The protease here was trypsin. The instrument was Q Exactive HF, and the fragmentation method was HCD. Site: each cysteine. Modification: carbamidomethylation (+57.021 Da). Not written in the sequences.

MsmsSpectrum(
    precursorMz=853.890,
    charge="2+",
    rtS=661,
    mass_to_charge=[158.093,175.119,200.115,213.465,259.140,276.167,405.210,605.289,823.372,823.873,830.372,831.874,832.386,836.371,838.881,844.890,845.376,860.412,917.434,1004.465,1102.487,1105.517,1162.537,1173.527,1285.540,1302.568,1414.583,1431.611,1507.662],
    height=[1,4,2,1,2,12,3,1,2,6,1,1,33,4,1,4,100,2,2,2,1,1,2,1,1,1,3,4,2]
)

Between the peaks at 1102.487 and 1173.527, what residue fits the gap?
A residue mass of 71.037, that of alanine (A), matches the observed gap of 71.040.

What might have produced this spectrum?
(carb)-RGSGGSGTSGPSAAEETR
Confidence: 90%

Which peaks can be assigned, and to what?
precursor-NH3^2 845.376 | y2 276.167 | y1 175.119 | precursor-H2O^2 844.890 | b16 1431.611 | y3 405.210 | b16-NH3 1414.583 | y9 917.434 | y10 1004.465 | b1 200.115 | y8 860.412 | y17 1507.662 | y2-NH3 259.140 | y12 1162.537 | y5 605.289 | b15 1302.568 | b15-NH3 1285.540 | y1-NH3 158.093 | b13 1102.487 | y11 1105.517 | b14 1173.527

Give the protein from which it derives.
DUF1844 domain-containing protein (NITINOP_2229, A0A0S4KRV4), residues 14 to 31.

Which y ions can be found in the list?
y1, y2, y3, y5, y8, y9, y10, y11, y12 and y17.

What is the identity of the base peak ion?
m/z 845.376 corresponds to precursor-NH3^2, i.e. the whole peptide after loss of ammonia.

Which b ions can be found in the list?
b1, b13, b14, b15 and b16.